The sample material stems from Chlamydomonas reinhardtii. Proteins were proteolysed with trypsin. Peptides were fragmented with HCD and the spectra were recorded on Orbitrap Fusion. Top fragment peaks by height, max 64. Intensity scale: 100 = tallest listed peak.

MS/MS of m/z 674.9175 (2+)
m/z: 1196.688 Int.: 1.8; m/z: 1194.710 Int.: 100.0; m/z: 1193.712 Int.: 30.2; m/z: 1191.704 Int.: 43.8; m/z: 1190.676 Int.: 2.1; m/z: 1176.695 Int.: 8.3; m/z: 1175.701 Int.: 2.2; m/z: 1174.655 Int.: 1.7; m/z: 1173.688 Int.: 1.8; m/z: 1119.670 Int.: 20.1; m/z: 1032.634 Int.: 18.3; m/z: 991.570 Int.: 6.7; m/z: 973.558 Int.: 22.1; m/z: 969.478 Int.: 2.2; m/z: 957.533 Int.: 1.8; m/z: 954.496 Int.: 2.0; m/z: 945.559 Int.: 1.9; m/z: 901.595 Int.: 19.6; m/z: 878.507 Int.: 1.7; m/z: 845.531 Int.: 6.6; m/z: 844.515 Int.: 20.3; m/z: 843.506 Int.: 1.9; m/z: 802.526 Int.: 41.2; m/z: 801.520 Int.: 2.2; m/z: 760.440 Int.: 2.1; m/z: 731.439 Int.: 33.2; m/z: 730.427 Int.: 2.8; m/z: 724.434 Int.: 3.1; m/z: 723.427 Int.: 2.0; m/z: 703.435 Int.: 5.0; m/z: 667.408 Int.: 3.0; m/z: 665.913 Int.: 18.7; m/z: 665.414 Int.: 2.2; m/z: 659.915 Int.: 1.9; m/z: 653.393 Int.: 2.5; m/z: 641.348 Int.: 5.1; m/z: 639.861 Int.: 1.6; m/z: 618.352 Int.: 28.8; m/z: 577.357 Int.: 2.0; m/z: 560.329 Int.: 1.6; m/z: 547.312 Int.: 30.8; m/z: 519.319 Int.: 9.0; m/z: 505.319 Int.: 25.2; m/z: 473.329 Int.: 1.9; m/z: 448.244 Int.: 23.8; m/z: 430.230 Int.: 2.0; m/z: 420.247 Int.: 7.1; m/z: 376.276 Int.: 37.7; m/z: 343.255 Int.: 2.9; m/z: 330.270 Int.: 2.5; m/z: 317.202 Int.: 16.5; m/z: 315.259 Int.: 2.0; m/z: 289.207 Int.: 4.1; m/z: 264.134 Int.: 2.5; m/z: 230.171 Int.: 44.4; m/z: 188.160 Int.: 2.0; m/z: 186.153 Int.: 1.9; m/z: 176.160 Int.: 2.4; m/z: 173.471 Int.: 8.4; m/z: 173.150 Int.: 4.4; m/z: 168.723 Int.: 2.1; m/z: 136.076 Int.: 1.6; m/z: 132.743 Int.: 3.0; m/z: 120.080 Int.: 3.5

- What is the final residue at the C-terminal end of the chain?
  K (lysine).

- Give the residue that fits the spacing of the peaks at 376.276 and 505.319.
  A difference of 129.043 is observed; it matches glutamate (E), residue mass 129.043.

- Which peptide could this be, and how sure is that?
  (+229.16)-SMVALLEK(+229.16)
How sure: 0.99

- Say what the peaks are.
  230.171 -> whole tag; 289.207 -> a1; 317.202 -> b1; 376.276 -> y1; 420.247 -> a2; 430.230 -> b2-H2O; 448.244 -> b2; 505.319 -> y2; 519.319 -> a3; 547.312 -> b3; 618.352 -> b4; 665.913 -> precursor-H2O++; 703.435 -> a5; 731.439 -> b5; 802.526 -> y5; 844.515 -> b6; 901.595 -> y6; 973.558 -> b7; 1032.634 -> y7

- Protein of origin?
  Large ribosomal subunit protein uL4c (CHLRE_11g479500v5, Q84U22), residues 164 to 171.